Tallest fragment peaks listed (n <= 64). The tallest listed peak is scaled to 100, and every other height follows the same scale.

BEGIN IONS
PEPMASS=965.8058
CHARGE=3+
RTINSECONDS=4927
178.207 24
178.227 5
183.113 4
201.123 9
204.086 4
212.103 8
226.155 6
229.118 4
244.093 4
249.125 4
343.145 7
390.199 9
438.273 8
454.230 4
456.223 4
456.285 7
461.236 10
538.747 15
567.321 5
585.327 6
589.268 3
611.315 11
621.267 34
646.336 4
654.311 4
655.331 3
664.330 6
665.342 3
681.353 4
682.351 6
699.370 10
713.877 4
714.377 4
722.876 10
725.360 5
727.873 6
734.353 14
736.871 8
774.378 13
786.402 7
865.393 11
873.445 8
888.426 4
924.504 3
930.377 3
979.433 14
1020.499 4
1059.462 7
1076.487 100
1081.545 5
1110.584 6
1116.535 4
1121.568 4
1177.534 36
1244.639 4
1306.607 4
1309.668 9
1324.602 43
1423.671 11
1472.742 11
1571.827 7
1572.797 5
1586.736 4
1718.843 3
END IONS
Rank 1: EVKVENPKADAGAYVFTPNMIC(+57.02)AGGEK (0.99)
PTMs: carbamidomethylation on C22; Molecular formula: C126H199N33O41S2; Monoisotopic mass: 2894.3943 Da; Mass error: +0.5 ppm; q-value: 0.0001; Measured neutral mass: 2894.396 Da
What each peak is:
a2 201.123
int NP 212.103
int PK 226.155
b2 229.118
int EN 244.093
int FT 249.125
int PNM 343.145
y4 390.199
b4-H2O 438.273
b4 456.285
y5 461.236
y10²⁺ 538.747
b5-H2O 567.321
b5 585.327
y11²⁺ 589.268
b12-NH3²⁺ 611.315
y6 621.267
b13-H2O²⁺ 646.336
b13²⁺ 655.331
b6-H2O 681.353
b6-NH3 682.351
b6 699.370
b14-H2O²⁺ 727.873
y7 734.353
b14²⁺ 736.871
b15²⁺ 786.402
y8 865.393
b8 924.504
y9 979.433
y10-NH3 1059.462
y10 1076.487
b20²⁺ 1081.545
b10 1110.584
y11 1177.534
y12-H2O 1306.607
b13 1309.668
y12 1324.602
y13 1423.671
b14 1472.742
b15 1571.827
y14 1586.736

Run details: The specimen is from Macaca mulatta. Sample details: material: depleted plasma; health: cortical injury of primary motor cortex; time: 14 days after injury (before second infusion). Proteins were digested with trypsin. Setup: Orbitrap Fusion Lumos, HCD.